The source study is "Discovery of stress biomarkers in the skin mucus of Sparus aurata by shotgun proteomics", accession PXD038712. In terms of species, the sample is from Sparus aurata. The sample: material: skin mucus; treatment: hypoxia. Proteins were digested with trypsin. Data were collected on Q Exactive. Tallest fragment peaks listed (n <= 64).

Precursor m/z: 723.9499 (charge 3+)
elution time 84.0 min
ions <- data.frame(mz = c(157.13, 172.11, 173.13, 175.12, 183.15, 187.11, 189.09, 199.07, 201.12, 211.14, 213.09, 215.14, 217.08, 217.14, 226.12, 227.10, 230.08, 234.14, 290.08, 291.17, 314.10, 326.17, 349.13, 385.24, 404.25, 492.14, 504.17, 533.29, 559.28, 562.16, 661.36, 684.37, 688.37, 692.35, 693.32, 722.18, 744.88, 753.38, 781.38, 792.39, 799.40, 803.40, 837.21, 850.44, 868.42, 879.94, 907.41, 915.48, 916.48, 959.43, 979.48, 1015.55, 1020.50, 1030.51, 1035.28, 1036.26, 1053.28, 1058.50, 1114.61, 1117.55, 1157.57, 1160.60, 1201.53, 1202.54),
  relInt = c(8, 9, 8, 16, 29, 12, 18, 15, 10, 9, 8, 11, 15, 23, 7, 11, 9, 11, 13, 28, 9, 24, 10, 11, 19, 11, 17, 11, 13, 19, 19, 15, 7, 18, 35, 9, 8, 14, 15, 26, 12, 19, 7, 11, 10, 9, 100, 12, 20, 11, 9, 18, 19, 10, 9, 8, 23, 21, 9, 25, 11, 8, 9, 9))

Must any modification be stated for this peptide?
Yes, the following: carbamidomethylation on C4, carbamidomethylation on C5 and carbamidomethylation on C14.

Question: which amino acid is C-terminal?
Residue: lysine (K).

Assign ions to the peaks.
y2 (234.14), y3 (291.17), y4 (404.25), y5 (533.29), y6 (693.32), y7 (792.39), y8 (907.41), y9 (1020.50), y10 (1117.55), y10^2 (559.28), b2 (217.08), b4 (492.14), b9 (1053.28), b2-H2O (199.07), b3-H2O (314.10), b9-H2O (1035.28), b9-NH3 (1036.26), a2 (189.09), internal PI-CO (183.15), internal PI (211.14), internal DP (213.09), internal DN (230.08), internal C[Carbamidomethyl]E (290.08), internal DPI (326.17), internal DVC[Carbamidomethyl]E (504.17)

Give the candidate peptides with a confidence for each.
#1 DTDC[Carbamidomethyl]C[Carbamidomethyl]GDNDPIDVC[Carbamidomethyl]EIGSK (0.99)

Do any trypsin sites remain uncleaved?
Zero missed sites.

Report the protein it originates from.
inorganic diphosphatase (PPA1, A0A671XX14), residues 111 to 129.

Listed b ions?
b2, b4 and b9.